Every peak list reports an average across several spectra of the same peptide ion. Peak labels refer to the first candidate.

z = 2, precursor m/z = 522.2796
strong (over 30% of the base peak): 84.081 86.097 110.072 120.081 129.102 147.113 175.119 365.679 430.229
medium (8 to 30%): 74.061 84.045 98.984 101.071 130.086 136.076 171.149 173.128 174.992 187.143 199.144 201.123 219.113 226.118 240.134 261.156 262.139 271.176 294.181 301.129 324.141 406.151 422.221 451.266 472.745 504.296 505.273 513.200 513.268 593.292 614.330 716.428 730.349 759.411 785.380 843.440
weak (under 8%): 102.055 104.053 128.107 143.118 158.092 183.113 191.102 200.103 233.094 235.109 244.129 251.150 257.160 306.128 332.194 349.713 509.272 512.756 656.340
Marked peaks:
  147.11 y1 +K
  262.14 y2 +D
  430.23 y4 +PA
  593.29 y5 +Y
  730.35 y6 +H
  365.68 y6 2+
  843.44 y7 +I
  422.22 y7 2+
  472.75 y8 2+ +T
  201.12 b2 +VT
  451.27 b4 +IH
  614.33 b5 +Y
  129.10 y1-H2O
  130.09 y1-NH3
  244.13 y2-H2O
  183.11 b2-H2O
  173.13 a2
  513.27 precursor-H2O 2+
  251.15 int(IH)
  301.13 int(HY)
  74.06 Imm-T
  84.08 Imm-K-NH3
  86.10 Imm-L/I
  110.07 Imm-H
  136.08 Imm-Y
Suggested sequence: VTIHYPADK
ID confidence: near certain, 99%
Elemental formula: C48H74N12O14 | Monoisotopic mass: 1042.5447 Da | Cleavages seen: 7 of 8 | Protein match: Dihydroneopterin triphosphate 2'-epimerase (folX, P0AC19) | Protein positions: 36-44 | Species: Escherichia coli | Order taken from the database: P6-A7

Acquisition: Sample source (organism): Escherichia coli. Fragmentation: HCD.